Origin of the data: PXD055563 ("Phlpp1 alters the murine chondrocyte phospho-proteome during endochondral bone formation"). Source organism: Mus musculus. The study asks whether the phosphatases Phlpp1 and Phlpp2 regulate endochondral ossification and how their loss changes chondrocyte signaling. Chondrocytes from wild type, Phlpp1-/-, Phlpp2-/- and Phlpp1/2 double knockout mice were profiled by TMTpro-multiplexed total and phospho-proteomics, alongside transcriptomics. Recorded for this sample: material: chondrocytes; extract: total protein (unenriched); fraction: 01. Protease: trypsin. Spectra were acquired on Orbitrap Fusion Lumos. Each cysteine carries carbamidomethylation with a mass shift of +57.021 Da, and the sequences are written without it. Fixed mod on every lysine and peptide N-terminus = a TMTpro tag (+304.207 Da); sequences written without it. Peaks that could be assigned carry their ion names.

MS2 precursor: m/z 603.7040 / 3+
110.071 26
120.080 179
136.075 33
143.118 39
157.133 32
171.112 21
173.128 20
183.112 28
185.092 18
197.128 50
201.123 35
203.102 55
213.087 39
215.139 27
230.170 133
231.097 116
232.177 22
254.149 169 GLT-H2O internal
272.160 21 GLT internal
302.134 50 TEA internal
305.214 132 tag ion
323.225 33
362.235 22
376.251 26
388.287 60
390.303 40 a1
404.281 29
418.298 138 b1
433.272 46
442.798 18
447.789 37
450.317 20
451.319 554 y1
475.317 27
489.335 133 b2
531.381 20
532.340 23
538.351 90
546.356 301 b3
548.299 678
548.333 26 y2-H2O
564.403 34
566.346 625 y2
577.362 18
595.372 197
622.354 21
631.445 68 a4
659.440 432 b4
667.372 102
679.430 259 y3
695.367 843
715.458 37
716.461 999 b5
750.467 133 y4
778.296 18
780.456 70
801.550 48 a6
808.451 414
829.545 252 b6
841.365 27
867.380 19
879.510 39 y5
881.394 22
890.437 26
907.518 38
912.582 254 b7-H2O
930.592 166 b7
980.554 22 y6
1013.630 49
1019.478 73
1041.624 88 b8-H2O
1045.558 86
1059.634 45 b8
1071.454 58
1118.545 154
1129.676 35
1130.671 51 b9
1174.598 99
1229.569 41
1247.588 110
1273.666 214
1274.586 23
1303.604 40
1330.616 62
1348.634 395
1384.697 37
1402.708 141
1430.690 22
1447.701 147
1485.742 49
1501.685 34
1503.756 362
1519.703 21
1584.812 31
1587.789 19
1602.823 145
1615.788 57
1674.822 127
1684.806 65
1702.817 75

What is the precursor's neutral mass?
(m/z − 1.00728) × 3 = 1808.090 Da.

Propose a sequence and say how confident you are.
1) LAGLGLTEAIDK | 99%